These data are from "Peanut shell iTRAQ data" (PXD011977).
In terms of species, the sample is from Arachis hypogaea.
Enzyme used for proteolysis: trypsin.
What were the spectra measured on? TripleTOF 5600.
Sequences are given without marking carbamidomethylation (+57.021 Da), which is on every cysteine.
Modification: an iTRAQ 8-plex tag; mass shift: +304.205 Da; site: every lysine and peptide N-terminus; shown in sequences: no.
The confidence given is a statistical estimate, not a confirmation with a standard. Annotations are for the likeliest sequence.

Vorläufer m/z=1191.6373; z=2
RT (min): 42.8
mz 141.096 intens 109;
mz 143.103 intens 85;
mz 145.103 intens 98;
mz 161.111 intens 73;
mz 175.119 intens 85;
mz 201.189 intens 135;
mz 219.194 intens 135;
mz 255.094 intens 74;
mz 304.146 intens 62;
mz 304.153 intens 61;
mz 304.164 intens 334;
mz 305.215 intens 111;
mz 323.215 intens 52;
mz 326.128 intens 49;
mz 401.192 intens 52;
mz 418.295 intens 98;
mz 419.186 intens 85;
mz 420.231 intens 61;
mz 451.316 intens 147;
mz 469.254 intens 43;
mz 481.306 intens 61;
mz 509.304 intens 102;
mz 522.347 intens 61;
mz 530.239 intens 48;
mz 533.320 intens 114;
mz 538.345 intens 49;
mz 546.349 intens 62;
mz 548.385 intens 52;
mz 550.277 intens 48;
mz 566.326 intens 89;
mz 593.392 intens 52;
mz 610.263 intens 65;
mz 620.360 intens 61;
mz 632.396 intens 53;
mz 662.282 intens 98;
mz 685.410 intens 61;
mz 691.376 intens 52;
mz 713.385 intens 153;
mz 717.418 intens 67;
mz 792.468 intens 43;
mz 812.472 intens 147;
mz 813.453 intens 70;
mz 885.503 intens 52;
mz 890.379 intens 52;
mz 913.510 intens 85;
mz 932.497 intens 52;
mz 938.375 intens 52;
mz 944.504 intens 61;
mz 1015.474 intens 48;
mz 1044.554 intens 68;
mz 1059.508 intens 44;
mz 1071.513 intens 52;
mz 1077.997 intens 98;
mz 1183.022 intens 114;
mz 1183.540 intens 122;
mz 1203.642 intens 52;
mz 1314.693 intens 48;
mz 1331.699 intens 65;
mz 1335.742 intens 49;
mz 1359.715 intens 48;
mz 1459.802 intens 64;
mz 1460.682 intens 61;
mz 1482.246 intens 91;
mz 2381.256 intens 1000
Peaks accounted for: 713.385 [b4+], 451.316 [y1+], 812.472 [b5+], 305.215 [intact tag], 509.304 [b2+], 566.326 [b3+], 913.510 [b6+], 1044.554 [b7+], 1331.699 [b10+], 481.306 [a2+], 522.347 [y2+], 593.392 [y3+]
Plausible peptides: {"GFGFVTMSSIEEAEAAK": "99%"}
Elemental formula: C92[13C]14H168N24[15N]2O33S | Calculated monoisotopic mass: 2381.2398 Da | Matched intensity: 19% | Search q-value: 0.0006 | Source protein: RRM domain-containing protein (Ahy_A02g005501, A0A445E6X1) | Location: 125-141 | Measured neutral mass: 2381.260 Da | Order taken from the database: G1-F2, S8-I10, E11-E14